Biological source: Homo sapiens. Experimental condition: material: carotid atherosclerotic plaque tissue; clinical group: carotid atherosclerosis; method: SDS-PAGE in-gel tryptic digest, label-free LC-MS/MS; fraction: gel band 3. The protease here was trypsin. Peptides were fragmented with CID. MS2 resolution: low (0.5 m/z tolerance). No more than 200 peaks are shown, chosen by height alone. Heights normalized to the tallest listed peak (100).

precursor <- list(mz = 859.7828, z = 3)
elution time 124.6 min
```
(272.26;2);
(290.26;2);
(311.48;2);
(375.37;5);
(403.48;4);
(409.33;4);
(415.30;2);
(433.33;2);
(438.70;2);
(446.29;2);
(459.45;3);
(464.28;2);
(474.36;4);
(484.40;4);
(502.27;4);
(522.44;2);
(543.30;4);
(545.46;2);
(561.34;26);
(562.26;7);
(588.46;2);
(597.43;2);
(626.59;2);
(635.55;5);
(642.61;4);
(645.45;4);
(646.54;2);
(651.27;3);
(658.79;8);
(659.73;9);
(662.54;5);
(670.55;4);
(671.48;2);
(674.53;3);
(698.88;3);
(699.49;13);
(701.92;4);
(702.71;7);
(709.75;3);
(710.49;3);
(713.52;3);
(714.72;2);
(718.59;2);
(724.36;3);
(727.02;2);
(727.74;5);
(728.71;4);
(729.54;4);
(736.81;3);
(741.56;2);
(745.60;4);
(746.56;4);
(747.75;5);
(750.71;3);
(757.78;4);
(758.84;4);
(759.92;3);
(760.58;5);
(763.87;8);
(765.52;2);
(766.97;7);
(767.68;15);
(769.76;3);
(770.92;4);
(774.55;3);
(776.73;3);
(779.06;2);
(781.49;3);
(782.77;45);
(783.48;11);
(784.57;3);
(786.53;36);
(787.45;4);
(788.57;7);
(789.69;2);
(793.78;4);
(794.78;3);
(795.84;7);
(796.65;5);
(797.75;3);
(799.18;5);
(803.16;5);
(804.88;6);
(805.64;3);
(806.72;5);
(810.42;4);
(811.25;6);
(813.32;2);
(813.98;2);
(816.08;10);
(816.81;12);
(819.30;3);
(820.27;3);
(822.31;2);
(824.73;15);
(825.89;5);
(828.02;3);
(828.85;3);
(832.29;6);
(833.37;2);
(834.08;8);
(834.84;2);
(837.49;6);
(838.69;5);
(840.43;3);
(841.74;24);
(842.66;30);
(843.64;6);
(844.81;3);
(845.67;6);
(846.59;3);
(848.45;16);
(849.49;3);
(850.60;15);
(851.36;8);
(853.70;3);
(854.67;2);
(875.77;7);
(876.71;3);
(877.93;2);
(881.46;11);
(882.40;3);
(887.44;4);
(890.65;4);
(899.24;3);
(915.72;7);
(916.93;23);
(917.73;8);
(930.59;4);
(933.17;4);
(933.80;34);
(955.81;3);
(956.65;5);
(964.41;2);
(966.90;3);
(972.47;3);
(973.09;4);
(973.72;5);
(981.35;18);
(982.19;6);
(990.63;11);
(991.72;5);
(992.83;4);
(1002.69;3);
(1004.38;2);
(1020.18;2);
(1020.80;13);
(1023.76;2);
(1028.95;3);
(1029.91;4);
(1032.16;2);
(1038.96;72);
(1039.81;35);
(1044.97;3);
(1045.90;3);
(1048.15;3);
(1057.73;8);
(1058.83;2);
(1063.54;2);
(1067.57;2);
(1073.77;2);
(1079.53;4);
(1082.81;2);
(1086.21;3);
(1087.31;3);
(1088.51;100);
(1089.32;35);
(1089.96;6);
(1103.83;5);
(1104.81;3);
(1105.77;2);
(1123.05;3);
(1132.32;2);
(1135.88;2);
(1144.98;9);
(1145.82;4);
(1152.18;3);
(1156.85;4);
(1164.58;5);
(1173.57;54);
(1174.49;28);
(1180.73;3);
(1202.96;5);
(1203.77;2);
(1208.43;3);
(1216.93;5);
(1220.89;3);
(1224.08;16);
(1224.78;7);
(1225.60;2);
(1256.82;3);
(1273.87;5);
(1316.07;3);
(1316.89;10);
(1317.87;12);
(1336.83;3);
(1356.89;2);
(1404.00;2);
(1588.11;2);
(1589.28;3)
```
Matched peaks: 502.27 (b5) | 588.46 (y5) | 699.49 (y6-H2O) | 782.77 (y22+++) | 824.73 (y15++) | 881.46 (y16++) | 916.93 (y17++) | 981.35 (y18++) | 990.63 (y9) | 991.72 (y9 isotope) | 1038.96 (y19++) | 1088.51 (y20++) | 1144.98 (y21++) | 1173.57 (y22++) | 1224.08 (y23++)
Leading candidate: MTGLVDEAIDTKSLLDASEEAIKK (very high)
Monoisotopic mass: 2576.3255 Da
Share of listed intensity explained: 29%
Cleavages seen: 11 of 23
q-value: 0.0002
Protein: Vinculin (VCL, P18206)
Species: Homo sapiens